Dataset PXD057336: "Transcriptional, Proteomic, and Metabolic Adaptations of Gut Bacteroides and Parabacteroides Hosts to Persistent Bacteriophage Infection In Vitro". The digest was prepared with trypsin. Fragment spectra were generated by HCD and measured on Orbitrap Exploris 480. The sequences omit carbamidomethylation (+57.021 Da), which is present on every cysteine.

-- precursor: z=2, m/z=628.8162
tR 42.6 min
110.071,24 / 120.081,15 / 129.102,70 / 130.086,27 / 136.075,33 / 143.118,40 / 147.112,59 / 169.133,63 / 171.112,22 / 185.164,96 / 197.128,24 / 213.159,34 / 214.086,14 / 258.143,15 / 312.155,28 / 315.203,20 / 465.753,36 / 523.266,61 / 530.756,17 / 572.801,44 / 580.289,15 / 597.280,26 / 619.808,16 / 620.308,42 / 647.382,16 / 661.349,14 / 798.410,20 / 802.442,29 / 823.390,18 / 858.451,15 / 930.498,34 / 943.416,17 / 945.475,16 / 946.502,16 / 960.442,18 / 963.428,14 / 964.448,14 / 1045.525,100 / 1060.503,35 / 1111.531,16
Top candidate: PVDFHEKEQK
Probability: 0.99
Elemental formula: C56H85N15O18
Bonds covered: 6 of 9
Source protein: DNA gyrase subunit B (gyrB, A0A3E4KPK4)
Protein positions: 86-95
Species: Bacteroides intestinalis
Precursor neutral mass: 1255.618 Da
Specificity: one end was not made by the enzyme
Ion assignments: 147.112 [y1], 661.349 [y5], 798.410 [y6], 945.475 [y7], 1060.503 [y8], 530.756 [y8^2], 580.289 [y9^2], 197.128 [b2], 312.155 [b3], 129.102 [y1-18], 130.086 [y1-17], 258.143 [y2-17], 964.448 [b8-18], 169.133 [a2], 619.808 [prec-18^2], 620.308 [prec-17^2], 110.071 [immonium H], 120.081 [immonium F]